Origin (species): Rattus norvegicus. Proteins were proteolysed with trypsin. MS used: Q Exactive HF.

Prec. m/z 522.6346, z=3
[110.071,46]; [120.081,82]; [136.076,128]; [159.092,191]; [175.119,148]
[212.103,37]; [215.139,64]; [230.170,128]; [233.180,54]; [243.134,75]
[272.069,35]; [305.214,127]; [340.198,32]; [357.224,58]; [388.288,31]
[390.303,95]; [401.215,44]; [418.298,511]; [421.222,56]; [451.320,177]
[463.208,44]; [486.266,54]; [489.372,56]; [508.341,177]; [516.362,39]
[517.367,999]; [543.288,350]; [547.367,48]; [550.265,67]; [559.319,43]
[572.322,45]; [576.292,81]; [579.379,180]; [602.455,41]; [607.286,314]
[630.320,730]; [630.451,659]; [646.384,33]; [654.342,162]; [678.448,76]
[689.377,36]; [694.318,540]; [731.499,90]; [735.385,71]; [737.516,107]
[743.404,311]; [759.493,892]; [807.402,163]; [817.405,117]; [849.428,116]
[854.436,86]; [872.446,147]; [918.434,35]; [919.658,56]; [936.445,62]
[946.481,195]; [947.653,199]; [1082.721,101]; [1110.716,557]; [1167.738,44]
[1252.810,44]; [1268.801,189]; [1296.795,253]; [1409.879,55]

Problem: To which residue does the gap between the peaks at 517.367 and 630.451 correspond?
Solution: The observed gap, 113.084, agrees with the residue mass of leucine or isoleucine (L/I), 113.084.

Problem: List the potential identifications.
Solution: [TMTpro]-LVLELSGEM[Oxidation]VR [confident]

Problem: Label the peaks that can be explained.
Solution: 175.119 = y1; 215.139 = int(LE-CO); 243.134 = int(LE); 305.214 = intact tag; 357.224 = y3-CH4SO; 390.303 = a1; 418.298 = b1; 421.222 = y3; 486.266 = y4-CH4SO; 489.372 = a2; 517.367 = b2; 543.288 = y5-CH4SO; 550.265 = y4; 602.455 = a3; 607.286 = y5; 630.320 = y6-CH4SO; 630.451 = b3; 694.318 = y6; 731.499 = a4; 743.404 = y7-CH4SO; 759.493 = b4; 807.402 = y7; 872.446 = y8-CH4SO; 918.434 = y8-H2O; 936.445 = y8